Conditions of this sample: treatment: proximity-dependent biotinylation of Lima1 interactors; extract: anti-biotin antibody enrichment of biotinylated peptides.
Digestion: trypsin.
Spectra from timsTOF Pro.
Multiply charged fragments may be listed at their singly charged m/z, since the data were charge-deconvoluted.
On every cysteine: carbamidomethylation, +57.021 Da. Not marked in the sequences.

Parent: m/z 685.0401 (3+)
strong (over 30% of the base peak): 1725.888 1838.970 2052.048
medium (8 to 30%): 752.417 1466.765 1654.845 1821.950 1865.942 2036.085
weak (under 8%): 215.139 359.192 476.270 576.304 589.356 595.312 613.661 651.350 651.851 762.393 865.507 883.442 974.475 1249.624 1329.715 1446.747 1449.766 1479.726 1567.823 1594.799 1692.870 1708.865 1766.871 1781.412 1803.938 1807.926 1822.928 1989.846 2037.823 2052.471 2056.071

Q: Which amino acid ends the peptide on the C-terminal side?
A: Lysine [K].

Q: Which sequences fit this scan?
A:
* TLLASTHVNHNIYITEVK (confidence 99%)

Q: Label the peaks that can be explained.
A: 476.270 -> y4 | 589.356 -> y5 | 752.417 -> y6 | 865.507 -> y7 | 1329.715 -> y11 | 1466.765 -> y12 | 1567.823 -> y13 | 1654.845 -> y14 | 1725.888 -> y15 | 1838.970 -> y16 | 613.661 -> y16^3 | 215.139 -> b2 | 651.350 -> b12^2 | 1807.926 -> b16 | 1449.766 -> y12-NH3 | 1708.865 -> y15-NH3 | 1821.950 -> y16-NH3 | 1446.747 -> b13-H2O | 651.851 -> b12^2 isotope